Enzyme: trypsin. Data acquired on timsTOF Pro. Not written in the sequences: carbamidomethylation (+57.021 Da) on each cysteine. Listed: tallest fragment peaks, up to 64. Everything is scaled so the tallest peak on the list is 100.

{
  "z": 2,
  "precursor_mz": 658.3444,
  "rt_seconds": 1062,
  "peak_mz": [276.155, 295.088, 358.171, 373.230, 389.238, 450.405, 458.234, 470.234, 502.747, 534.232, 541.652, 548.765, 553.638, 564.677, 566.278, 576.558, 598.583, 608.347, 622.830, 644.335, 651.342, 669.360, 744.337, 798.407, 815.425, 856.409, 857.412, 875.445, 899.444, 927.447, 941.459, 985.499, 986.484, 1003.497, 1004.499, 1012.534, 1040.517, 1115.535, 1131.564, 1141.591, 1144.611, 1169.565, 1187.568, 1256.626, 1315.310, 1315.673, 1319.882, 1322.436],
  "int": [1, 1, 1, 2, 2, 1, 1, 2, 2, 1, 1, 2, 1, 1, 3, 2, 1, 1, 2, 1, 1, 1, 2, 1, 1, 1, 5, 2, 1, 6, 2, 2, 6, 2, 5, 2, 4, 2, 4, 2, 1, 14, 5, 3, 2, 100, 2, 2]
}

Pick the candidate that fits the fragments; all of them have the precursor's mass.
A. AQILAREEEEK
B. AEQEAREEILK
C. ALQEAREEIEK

C
Match counts for b and y ions: 6 for A, 2 for B and 11 for C.

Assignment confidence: 0.99
Explained peaks:
276.155	y_2
389.238	y_3
1003.497	y_8
1131.564	y_9
566.278	y_9^2+
622.830	y_10^2+
669.360	b_6
798.407	b_7
927.447	b_8
1040.517	b_9
1169.565	b_10
985.499	y_8-18
986.484	y_8-17
651.342	b_6-18
1012.534	a_9
1315.673	precursor